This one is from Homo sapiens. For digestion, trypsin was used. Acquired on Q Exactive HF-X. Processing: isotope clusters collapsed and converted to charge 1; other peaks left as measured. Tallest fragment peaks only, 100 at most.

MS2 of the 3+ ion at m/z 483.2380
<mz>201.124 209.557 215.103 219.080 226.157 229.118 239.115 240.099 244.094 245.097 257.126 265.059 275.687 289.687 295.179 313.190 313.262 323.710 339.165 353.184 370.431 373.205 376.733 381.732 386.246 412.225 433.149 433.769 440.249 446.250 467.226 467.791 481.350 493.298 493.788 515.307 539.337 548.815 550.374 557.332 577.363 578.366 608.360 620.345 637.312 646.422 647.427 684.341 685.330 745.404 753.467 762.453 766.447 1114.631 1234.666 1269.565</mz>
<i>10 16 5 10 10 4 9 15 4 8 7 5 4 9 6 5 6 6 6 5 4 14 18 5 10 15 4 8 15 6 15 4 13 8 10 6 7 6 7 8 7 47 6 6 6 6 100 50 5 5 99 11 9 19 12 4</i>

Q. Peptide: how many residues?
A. 12 amino acid residues.

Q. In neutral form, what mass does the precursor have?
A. 1446.692 Da, i.e. (m/z − 1.00728) × 3.

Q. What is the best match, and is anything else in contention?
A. SMQQLDPS[+79.9663]PAR[+6.0201]K[+4.0251] (confident, 99%)

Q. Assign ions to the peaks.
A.
ion	m/z
b2	219.080
y5-H3PO4^2+	275.687
y2	313.262
y6^2+	373.205
y7-H3PO4^2+	381.732
int PS[+79.9663]PA	433.149
y4	481.350
y5-H3PO4	550.374
y6-H3PO4	647.427
y6	745.404
y7-H3PO4	762.453